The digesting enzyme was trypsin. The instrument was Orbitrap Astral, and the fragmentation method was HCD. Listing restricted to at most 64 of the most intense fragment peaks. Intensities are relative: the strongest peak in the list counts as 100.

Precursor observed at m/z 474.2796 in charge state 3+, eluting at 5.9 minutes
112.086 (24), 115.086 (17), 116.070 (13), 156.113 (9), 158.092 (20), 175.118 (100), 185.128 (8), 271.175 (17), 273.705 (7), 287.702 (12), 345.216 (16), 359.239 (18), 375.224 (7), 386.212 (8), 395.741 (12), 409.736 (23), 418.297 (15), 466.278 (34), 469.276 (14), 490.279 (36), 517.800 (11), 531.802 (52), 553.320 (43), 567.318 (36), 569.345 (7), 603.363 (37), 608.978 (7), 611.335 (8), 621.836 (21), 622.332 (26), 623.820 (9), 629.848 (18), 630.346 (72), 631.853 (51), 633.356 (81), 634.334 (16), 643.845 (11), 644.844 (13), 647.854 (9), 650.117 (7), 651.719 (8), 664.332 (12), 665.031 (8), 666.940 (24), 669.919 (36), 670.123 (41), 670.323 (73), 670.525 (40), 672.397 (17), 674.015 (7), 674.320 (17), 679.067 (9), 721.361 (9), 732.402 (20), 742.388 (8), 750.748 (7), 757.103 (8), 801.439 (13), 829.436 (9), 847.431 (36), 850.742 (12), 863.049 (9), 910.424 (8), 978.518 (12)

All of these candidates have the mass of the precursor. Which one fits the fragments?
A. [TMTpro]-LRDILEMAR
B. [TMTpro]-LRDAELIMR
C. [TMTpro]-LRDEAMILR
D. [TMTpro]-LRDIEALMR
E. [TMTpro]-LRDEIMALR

E, that is, [TMTpro]-LRDEIMALR.

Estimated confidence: 0.99
Matched peaks: 112.086 (R-NH3 immonium) | 158.092 (y1-NH3) | 175.118 (y1) | 271.175 (y2-NH3) | 287.702 (b2²⁺) | 345.216 (b3²⁺) | 359.239 (y3) | 409.736 (b4²⁺) | 418.297 (b1) | 466.278 (b5²⁺) | 490.279 (y4) | 531.802 (b6²⁺) | 567.318 (b7²⁺) | 603.363 (y5) | 672.397 (b3-NH3) | 732.402 (y6) | 801.439 (b4-NH3) | 847.431 (y7)